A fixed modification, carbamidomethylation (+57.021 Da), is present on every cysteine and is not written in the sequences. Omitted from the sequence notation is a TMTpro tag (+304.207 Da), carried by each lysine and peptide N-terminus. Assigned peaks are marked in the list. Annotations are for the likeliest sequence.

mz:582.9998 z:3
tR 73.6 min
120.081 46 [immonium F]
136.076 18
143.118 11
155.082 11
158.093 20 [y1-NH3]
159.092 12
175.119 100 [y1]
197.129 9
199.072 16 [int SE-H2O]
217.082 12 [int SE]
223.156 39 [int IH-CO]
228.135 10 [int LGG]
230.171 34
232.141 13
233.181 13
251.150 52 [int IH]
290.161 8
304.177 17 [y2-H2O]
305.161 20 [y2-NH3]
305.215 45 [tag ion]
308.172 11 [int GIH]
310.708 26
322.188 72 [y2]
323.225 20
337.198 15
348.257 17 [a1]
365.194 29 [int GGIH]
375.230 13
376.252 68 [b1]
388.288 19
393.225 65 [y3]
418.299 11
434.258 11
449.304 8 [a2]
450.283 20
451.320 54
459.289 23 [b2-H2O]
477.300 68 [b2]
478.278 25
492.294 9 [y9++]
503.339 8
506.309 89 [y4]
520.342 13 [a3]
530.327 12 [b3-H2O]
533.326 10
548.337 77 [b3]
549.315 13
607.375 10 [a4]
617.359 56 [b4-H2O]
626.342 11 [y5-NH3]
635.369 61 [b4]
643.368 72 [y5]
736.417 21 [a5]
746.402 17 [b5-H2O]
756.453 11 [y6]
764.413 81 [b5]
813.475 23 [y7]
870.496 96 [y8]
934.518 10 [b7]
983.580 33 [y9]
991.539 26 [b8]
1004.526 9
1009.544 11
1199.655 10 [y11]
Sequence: ATASELGGIHLAFR
Est. probability: 99%
PTMs: only the fixed ones; Molecular formula: C72[13C]7H128N20[15N]2O22; Error: +1.5 ppm; Bonds covered: 13 of 13; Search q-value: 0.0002; From protein: 3-oxoacyl-[acyl-carrier-protein] reductase (Cbr4, Q7TS56); Residues: 41-54; Species: Rattus norvegicus; Precursor neutral mass: 1745.978 Da; Residues the ladder does not order: none

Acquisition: The sample is from Rattus norvegicus. Experimental condition: strain: Wistar (RjHan:WI), male; material: liver; fraction: 1. Digestion protease: trypsin. Acquisition: HCD on Q Exactive HF.